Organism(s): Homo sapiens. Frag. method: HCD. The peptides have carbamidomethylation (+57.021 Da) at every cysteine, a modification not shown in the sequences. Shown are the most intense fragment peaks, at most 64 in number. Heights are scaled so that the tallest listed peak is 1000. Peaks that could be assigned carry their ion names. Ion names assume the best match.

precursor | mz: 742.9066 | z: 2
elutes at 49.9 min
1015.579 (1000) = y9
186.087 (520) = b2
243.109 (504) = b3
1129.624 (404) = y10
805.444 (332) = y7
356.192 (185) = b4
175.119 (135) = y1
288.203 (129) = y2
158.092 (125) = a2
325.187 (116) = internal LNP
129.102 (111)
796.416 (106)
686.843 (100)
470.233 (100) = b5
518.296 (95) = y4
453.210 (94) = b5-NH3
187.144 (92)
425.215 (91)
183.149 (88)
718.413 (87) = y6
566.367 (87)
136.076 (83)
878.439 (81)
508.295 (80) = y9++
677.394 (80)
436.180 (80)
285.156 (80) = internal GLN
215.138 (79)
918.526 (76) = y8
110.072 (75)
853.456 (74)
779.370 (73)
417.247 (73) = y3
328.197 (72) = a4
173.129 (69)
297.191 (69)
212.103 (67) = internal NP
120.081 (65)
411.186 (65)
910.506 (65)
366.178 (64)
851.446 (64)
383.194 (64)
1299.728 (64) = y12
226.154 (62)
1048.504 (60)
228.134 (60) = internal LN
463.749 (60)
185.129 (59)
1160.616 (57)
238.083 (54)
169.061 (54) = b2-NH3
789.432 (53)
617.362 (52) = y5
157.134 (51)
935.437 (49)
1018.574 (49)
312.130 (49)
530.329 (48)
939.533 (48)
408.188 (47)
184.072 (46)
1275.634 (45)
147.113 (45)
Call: NAGLNPISTVTELR (99%)
Elemental formula: C63H109N19O22
Calculated mass: 1483.7995 Da
Precursor mass error: -0.5 ppm
Bond coverage: 12 of 13
Source protein: T-complex protein 1 subunit delta (CCT4, P50991)
Position in protein: 468-481
Precursor neutral mass: 1483.799 Da